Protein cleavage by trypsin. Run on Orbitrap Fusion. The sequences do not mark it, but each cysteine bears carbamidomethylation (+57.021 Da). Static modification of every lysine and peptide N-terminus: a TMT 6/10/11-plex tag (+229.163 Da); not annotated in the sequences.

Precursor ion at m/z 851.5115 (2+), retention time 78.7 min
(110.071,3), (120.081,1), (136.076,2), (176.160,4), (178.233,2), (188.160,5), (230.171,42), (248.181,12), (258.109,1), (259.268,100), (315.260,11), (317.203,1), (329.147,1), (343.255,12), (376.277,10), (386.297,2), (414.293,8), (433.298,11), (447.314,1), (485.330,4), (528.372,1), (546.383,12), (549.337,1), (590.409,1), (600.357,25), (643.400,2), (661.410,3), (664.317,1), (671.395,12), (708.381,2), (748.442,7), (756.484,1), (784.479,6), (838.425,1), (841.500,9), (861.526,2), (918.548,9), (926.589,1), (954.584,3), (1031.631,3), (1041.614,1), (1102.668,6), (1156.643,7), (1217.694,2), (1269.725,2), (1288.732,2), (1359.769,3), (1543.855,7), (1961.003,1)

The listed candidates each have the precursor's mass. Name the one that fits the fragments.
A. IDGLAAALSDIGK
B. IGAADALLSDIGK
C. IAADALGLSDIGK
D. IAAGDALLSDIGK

Candidate C.

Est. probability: 99%
Labelled peaks:
ion	m/z
intact tag	230.171
int AAD	258.109
a1	315.260
int AADA	329.147
b1	343.255
y1	376.277
a2	386.297
b2	414.293
y2	433.298
b3	485.330
y3-H2O	528.372
y3	546.383
b4	600.357
y4-H2O	643.400
y4	661.410
b5	671.395
y5	748.442
a6	756.484
b6	784.479
b7	841.500
y6	861.526
y7	918.548
a8	926.589
b8	954.584
y8	1031.631
b9	1041.614
y9	1102.668
b10	1156.643
y10	1217.694
b11	1269.725
y11	1288.732
y12	1359.769